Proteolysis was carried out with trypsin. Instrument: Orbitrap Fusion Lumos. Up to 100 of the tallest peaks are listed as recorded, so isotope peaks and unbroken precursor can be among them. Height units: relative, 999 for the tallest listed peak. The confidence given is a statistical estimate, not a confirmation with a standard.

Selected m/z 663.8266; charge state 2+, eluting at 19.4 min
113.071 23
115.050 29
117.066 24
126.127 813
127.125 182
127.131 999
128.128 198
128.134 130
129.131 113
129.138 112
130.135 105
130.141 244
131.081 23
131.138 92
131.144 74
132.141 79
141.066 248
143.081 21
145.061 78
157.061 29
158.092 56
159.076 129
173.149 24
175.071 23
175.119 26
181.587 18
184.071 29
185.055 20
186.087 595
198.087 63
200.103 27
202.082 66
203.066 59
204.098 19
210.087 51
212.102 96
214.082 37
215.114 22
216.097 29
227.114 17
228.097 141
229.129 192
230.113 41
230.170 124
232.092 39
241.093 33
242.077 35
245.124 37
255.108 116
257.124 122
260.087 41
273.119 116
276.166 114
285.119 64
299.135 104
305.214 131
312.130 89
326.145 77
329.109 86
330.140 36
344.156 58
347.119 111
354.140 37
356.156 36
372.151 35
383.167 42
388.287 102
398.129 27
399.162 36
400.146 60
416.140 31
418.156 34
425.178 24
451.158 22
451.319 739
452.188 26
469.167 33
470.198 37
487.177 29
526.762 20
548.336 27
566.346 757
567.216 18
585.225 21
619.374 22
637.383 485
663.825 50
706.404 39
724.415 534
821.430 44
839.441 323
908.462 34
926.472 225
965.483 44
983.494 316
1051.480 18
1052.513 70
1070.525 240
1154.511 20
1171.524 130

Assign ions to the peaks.
127.131: reporter, 126.127: reporter, 566.346: y2+, 451.319: y1+, 186.087: b3+, 724.415: y4+, 637.383: y3+, 839.441: y5+, 983.494: y7+, 141.066: internal AS-H2O, 130.141: reporter, 1070.525: y8+, 926.472: y6+, 128.128: reporter, 229.129: a4+, 127.125: reporter, 305.214: cleaved tag, 128.134: reporter, 159.076: internal AS, 257.124: b4+, 129.131: reporter, 129.138: reporter, 347.119: internal SGSD, 130.135: reporter, 212.102: internal AAS-H2O, 131.138: reporter, 132.141: reporter, 145.061: internal SG, 326.145: b5-H2O+, 131.144: reporter, 1052.513: y8-H2O+, 198.087: internal ASG-H2O, 203.066: internal SD, 344.156: b5+, 158.092: a3+, 663.825: prec++, 965.483: y7-H2O+, 821.430: y5-H2O+, 383.167: b6-H2O+, 260.087: internal GSD, 230.113: internal AAS, 232.092: internal SGS, 706.404: y4-H2O+, 214.082: internal SGS-H2O, 470.198: b7-H2O+, 242.077: internal GSD-H2O, 908.462: y6-H2O+, 216.097: internal ASG, 115.050: b2+, 548.336: y2-H2O+, 200.103: internal GAA, 117.066: internal SG-CO, 131.081: internal AS-CO, 175.071: internal SD-CO, 619.374: y3-H2O+, 585.225: b8-H2O+, 143.081: internal AA, 185.055: internal SD-H2O, 526.762: y8-H2O++

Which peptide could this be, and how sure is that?
GGAASGSDSADK[+304.2071] - confident, 99%

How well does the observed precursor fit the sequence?
The calculated m/z equals 663.8265; accordingly, the error equals +0.2 ppm.

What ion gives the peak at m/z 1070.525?
It is y8+ at m/z 1070.525: the last 8 residues (SGSDSADK), charge 1+.